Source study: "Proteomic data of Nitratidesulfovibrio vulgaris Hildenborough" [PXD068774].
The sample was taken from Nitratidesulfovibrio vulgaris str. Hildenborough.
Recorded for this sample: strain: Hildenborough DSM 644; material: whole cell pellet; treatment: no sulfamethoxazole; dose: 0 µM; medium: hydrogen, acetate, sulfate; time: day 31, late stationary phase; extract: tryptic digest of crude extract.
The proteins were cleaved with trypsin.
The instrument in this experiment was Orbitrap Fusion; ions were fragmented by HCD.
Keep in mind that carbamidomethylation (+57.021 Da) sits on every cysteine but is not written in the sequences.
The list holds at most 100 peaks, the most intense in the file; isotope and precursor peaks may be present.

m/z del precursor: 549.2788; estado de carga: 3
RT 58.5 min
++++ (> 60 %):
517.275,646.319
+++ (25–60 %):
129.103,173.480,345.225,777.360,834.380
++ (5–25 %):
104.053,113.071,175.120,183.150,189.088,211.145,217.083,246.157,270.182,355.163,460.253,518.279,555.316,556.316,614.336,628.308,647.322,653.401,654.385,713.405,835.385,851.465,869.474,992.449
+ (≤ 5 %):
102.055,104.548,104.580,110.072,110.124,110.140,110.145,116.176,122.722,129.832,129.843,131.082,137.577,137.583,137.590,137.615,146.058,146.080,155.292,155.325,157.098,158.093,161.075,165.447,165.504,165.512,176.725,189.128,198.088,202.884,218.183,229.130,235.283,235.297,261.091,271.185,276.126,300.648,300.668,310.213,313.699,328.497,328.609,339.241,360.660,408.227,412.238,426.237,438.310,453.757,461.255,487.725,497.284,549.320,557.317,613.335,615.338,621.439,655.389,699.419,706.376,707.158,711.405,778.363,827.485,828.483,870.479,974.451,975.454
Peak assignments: 175.120 -> y1 +R; 246.157 -> y2 +A; 345.225 -> y3 +V; 460.253 -> y4 +D; 517.275 -> y5 +G; 646.319 -> y6 +E; 777.360 -> y7 +M; 834.380 -> y8 +G; 992.449 -> y10 +GT; 217.083 -> b2 +SE; 555.316 -> b5 +KPI; 654.385 -> b6 +V; 711.405 -> b7 +G; 869.474 -> b9 +TG; 158.093 -> y1-NH3; 229.130 -> y2-NH3; 628.308 -> y6-H2O; 487.725 -> y10-H2O²⁺; 706.376 -> y14-H2O²⁺; 851.465 -> b9-H2O; 426.237 -> b9-H2O²⁺; 189.088 -> a2; 129.103 -> VG-CO internal; 157.098 -> VG internal; 183.150 -> PI-CO internal; 211.145 -> PI internal; 261.091 -> ME internal; 270.182 -> IVG internal; 310.213 -> PIV internal; 339.241 -> KPI internal; 438.310 -> KPIV internal; 102.055 -> Imm-E; 104.053 -> Imm-M; 271.185 -> IVG internal isotope; 461.255 -> y4 isotope; 518.279 -> y5 isotope; 556.316 -> b5 isotope; 557.317 -> b5 2nd isotope; 647.322 -> y6 isotope; 655.389 -> b6 isotope; 778.363 -> y7 isotope; 835.385 -> y8 isotope; 870.479 -> b9 isotope
Interpretation: SEKPIVGTGMEGDVAR
Estimated probability: 99%
Mods: none; Precursor mass error: +0.3 ppm; Explained intensity: 72%; Bonds covered: 12 of 15